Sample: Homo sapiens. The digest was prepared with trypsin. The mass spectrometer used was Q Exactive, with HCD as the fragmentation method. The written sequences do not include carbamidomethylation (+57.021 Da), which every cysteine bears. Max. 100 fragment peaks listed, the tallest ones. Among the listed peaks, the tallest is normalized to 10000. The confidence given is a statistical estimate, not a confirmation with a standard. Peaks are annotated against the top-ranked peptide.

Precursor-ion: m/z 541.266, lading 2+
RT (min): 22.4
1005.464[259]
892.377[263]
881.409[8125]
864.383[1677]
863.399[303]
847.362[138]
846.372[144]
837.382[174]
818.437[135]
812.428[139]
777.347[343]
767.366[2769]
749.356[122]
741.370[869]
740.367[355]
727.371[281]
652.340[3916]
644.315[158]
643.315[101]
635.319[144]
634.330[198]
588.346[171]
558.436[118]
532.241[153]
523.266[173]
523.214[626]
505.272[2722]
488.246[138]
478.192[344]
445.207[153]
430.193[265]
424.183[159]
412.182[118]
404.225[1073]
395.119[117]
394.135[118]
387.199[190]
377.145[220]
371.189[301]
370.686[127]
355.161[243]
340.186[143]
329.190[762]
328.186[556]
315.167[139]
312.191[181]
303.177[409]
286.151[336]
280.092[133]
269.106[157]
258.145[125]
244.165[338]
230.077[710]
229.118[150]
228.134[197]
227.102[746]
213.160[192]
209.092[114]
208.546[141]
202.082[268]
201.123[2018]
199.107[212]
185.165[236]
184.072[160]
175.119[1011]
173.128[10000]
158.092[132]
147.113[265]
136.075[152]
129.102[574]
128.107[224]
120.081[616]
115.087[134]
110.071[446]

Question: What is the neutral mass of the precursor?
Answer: (m/z − 1.00728) × 2 = 1080.517 Da.

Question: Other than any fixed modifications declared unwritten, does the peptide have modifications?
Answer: Negative.

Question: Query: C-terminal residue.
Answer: R = arginine.

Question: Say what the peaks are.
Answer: a2 173.13; y7 881.41; y5 652.34; y6 767.37; y4 505.27; b2 201.12; y7-NH3 864.38; y3 404.23; y1 175.12; internal ND 230.08; Imm-F 120.08; y2 303.18; internal NDFT 478.19; y2-NH3 286.15; y7-H2O 863.40; internal ND-CO 202.08; b4 430.19; internal NDF 377.15; y5-H2O 634.33; internal LN 228.13; y3-NH3 387.20; y5-NH3 635.32; b3 315.17; y4-NH3 488.25; y1-NH3 158.09; y6-H2O 749.36; b4-H2O 412.18

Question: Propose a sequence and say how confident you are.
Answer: SLNDFTTQR (confidence 0.99)

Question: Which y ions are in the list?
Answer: y1, y2, y3, y4, y5, y6 and y7.

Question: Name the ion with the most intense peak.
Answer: Ion a2 is the peak at m/z 173.128: the first 2 residues (SL), charge 1+, minus CO.

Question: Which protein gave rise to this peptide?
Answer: Myosin-6 (MYH6, P13533), residues 1271 to 1279.